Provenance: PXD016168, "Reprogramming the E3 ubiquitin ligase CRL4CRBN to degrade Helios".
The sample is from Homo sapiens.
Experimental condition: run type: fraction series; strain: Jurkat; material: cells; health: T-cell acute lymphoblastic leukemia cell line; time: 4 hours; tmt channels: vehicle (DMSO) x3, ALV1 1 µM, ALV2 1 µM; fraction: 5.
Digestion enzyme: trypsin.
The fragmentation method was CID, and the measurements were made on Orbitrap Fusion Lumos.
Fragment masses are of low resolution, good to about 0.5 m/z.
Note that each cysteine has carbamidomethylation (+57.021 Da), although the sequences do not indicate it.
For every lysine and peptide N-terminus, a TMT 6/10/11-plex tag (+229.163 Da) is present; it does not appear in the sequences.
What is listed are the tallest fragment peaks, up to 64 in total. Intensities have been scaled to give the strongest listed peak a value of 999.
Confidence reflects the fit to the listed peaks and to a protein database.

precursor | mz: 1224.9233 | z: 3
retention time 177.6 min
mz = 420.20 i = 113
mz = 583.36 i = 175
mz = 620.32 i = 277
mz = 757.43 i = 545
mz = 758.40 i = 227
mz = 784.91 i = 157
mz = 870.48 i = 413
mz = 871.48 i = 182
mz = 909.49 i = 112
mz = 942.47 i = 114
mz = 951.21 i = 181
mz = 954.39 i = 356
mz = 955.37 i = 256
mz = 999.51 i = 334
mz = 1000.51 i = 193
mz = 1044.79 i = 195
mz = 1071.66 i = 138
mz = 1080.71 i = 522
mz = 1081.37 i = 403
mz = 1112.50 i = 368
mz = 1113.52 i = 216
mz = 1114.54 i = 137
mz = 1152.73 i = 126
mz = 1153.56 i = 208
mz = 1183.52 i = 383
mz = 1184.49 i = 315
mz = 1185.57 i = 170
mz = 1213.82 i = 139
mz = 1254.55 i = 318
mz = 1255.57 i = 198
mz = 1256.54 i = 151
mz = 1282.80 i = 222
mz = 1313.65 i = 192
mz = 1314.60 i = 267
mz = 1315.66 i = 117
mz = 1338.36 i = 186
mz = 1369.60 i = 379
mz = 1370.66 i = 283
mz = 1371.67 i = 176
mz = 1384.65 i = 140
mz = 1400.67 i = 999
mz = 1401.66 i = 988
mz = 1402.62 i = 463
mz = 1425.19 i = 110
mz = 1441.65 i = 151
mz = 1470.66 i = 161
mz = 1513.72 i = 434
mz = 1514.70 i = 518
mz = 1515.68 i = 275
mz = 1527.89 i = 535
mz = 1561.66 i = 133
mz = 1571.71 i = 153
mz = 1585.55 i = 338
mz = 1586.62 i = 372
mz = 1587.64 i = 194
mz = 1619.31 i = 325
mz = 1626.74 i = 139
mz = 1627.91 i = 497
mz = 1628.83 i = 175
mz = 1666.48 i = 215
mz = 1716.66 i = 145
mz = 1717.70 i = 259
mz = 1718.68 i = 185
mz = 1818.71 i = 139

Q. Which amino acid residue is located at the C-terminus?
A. Arginine (R).

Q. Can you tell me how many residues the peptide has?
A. Residue count: 32.

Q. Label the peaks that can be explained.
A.
y4	420.20
y6	620.32
y7	757.43
y7 13C	758.40
y8	870.48
y8 13C	871.48
b15^2+	909.49
b6	954.39
b6 13C	955.37
y9	999.51
y9 13C	1000.51
y19^2+	1044.79
b18-H2O^2+	1071.66
b18^2+	1080.71
b8 or y10	1112.50
y21^2+	1152.73
b9	1183.52
b9 13C	1184.49
b10	1254.55
b10 13C	1255.57
y12	1313.65
b11	1369.60
b11 13C	1370.66
y13	1400.67
y13 13C	1401.66
b12	1470.66
y14	1513.72
b27-H2O^2+	1561.66
b13	1585.55
b13 13C	1586.62
y15	1626.74
b14	1716.66

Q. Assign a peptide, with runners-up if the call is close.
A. IYCCGAGTAADTDMTTQLISSNLELHSLSTGR 99%

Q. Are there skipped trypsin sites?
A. No, none.

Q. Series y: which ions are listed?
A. y4, y6, y7, y8, y9, y12, y13, y14, y15, y19 and y21.